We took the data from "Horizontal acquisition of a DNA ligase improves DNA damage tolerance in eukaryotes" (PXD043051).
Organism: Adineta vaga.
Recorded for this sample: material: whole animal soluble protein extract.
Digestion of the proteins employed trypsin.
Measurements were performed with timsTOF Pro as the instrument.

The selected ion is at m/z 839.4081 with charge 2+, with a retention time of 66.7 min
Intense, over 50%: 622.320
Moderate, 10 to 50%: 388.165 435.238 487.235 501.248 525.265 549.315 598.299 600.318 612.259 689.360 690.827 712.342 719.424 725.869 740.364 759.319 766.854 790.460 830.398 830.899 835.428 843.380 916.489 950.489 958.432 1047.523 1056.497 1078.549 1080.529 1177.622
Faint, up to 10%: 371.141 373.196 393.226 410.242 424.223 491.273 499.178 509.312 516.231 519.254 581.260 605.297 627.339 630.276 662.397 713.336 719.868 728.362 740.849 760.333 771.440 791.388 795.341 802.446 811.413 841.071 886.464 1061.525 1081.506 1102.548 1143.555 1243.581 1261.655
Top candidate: PTVHYNMGGVPTNYK
How sure: very high
Competing matches: none
Modifications: none
Mass error: +2.1 ppm
Intensity explained: 45%
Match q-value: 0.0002
Precursor neutral mass: 1676.802 Da
Cleavage: one end was not made by the enzyme
Stretches of unproven order: P1-T2, G8-V10, N13-K15
Annotation: 424.223 y3, 525.265 y4, 622.320 y5, 835.428 y8, 1080.529 y10, 1243.581 y11, 690.827 y12^2+, 740.364 y13^2+, 435.238 b4, 598.299 b5, 712.342 b6, 843.380 b7, 1056.497 b10, 605.297 y5-NH3, 830.398 p-H2O^2+, 830.899 p-NH3^2+, 501.248 internal TVHY